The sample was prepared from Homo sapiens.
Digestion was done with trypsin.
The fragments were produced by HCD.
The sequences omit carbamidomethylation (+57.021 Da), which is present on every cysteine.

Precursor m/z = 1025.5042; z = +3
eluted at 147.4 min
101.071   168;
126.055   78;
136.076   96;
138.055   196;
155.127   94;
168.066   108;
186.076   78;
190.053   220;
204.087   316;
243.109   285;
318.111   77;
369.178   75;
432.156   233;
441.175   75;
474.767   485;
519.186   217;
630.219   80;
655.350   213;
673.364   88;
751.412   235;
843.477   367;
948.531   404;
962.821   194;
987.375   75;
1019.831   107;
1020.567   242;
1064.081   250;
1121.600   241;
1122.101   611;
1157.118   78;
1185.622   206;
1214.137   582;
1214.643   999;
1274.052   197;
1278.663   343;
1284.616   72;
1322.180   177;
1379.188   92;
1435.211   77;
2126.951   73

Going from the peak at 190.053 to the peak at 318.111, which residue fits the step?
Peak-to-peak difference 128.058; matches glutamine (Q), residue mass 128.059.

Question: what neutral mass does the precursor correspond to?
Computed: 3073.491 Da. Method: (m/z − 1.00728) × 3.

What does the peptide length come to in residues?
It contains 31 residues.

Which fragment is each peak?
y26^2+i = 1214.643, y23^2+i = 1122.101, y26^2 = 1214.137, y9^2 = 474.767, y9 = 948.531, y17^2 = 843.477, y27^2 = 1278.663, int(QN) = 243.109, y22^2 = 1064.081, y21^2 = 1020.567, y23^2 = 1121.600, y15^2 = 751.412, b3 = 432.156, b1 = 190.053, b4 = 519.186, y6 = 655.350, y25^2 = 1185.622, y28^2 = 1322.180, immonium Q = 101.071, p-NH3^3 = 1019.831, y29^2 = 1379.188, y14^2 = 673.364, b5-H2O = 630.219, y24^2 = 1157.118, b2 = 318.111, b22 = 2126.951

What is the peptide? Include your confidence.
(ac)-M(ox)QNSEGGADSPASVALRPSAAAPPVPASPQR (firm, 99%)

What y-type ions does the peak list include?
y6, y9, y14, y15, y17, y21, y22, y23, y24, y25, y26, y27, y28 and y29.